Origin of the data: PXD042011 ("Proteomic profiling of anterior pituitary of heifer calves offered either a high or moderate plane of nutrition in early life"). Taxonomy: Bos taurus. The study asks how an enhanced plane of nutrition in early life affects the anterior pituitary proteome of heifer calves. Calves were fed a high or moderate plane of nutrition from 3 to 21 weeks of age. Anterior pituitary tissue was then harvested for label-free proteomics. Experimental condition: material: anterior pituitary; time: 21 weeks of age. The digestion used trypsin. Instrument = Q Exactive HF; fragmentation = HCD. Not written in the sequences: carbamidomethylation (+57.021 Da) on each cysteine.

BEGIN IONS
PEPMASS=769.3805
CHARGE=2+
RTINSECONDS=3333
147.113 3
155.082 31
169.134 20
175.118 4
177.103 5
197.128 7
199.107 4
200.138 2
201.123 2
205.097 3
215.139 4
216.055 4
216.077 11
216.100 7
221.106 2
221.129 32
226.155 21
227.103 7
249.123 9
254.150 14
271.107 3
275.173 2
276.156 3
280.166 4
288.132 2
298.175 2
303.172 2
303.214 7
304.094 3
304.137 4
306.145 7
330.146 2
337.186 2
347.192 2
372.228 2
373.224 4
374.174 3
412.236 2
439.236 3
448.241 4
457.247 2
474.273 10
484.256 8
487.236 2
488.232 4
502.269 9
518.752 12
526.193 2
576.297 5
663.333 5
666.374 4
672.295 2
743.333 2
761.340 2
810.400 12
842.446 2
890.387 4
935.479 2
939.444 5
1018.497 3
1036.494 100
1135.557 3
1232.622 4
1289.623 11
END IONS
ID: TFGPVPEFSGATAEK (confident, 99%)
Modifications: none; Formula: C70H104N16O23; Theoretical neutral mass: 1536.7460 Da; Mass error: +0.3 ppm; Intensity explained: 71%; Cleavages seen: 12 of 14; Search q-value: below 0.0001; Protein: Lambda-crystallin homolog (CRYL1, Q8SPX7); Residues: 268-282; Organism: Bos taurus; Order not shown by the fragments: T1-F2, G10-A11
Annotation:
- 147.113: y1
- 155.082: int. GP
- 169.134: int. PV-CO
- 177.103: int. FG-CO
- 197.128: int. PV
- 199.107: int. PE-CO
- 205.097: int. FG
- 216.100: int. SGA
- 221.129: a2
- 227.103: int. PE
- 249.123: b2
- 254.150: int. GPV
- 276.156: y2
- 288.132: b3-H2O
- 306.145: b3
- 347.192: y3
- 374.174: int. PEF
- 448.241: y4
- 474.273: a5
- 484.256: b5-H2O
- 502.269: b5
- 518.752: y10(2+)
- 576.297: y6
- 663.333: y7
- 810.400: y8
- 939.444: y9
- 1036.494: y10
- 1135.557: y11
- 1232.622: y12